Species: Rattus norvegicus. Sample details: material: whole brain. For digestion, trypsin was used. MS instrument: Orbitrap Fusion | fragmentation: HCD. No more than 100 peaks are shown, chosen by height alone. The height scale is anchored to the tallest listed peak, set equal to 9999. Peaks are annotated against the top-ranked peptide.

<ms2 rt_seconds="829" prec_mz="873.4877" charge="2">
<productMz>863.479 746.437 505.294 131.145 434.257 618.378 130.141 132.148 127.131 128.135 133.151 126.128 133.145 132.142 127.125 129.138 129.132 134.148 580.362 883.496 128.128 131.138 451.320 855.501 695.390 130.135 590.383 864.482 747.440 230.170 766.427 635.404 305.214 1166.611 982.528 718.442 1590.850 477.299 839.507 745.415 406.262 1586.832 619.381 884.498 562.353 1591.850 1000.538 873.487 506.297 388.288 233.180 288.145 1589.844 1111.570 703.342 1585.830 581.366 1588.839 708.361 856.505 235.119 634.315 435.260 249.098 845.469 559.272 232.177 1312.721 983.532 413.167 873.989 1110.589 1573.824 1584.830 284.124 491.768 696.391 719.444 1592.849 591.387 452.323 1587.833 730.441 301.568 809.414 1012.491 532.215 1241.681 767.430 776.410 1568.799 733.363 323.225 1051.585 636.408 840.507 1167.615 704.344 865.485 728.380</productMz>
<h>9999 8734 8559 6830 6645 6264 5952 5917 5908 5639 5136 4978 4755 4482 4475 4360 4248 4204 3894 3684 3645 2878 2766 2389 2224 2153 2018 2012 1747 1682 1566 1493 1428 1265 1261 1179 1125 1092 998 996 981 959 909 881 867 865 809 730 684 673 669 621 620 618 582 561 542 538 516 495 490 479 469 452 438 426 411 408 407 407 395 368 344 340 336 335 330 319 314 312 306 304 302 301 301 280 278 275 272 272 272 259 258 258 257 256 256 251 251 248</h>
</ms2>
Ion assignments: 451.32 = y1 +K[TMTpro] | 580.36 = y2 +E | 695.39 = y3 +D | 766.43 = y4 +A | 863.48 = y5 +P | 1000.54 = y6 +H | 1241.68 = y8 +IQ | 1312.72 = y9 +A | 434.26 = b1 +[TMTpro]-E | 505.29 = b2 +A | 618.38 = b3 +I | 746.44 = b4 +Q | 883.50 = b5 +H | 1051.59 = b7 +PA | 1166.61 = b8 +D | 562.35 = y2-H2O | 845.47 = y5-H2O | 982.53 = y6-H2O | 491.77 = y6-H2O²⁺ | 1110.59 = y7-H2O | 1111.57 = y7-NH3 | 406.26 = a1 | 477.30 = a2 | 590.38 = a3 | 718.44 = a4 | 855.50 = a5 | 873.49 = parent²⁺ | 235.12 = int(HP) | 284.12 = int(PAD) | 413.17 = int(PADE) | 305.21 = intact tag | 126.13 = tag reporter | 127.13 = tag reporter | 127.13 = tag reporter | 128.13 = tag reporter | 128.14 = tag reporter | 129.13 = tag reporter | 129.14 = tag reporter | 130.14 = tag reporter | 130.14 = tag reporter | 131.14 = tag reporter | 131.15 = tag reporter | 132.14 = tag reporter | 132.15 = tag reporter | 133.15 = tag reporter | 133.15 = tag reporter | 134.15 = tag reporter | 435.26 = b1 13C | 452.32 = y1 13C | 506.30 = b2 13C | 581.37 = y2 13C | 591.39 = a3 13C | 619.38 = b3 13C | 696.39 = y3 13C | 719.44 = a4 13C | 747.44 = b4 13C | 767.43 = y4 13C | 856.51 = a5 13C | 864.48 = y5 13C | 865.49 = y5 13C2 | 873.99 = parent²⁺ 13C | 884.50 = b5 13C | 983.53 = y6-H2O 13C | 1167.62 = b8 13C
What it could be:
1) [TMTpro]-EAIQHPADEK[TMTpro] 99%
Modified residues: a TMTpro tag on the N-terminus and a TMTpro tag on K10; Molecular formula: C64[13C]14H126N16[15N]4O24; Explained intensity: 89%; Bond coverage: 9 of 9; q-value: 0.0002; From protein: Fam49b protein (Cyrib, B2GUZ9); Species: Rattus norvegicus; Measured neutral mass: 1744.961 Da; Residues the ladder does not order: none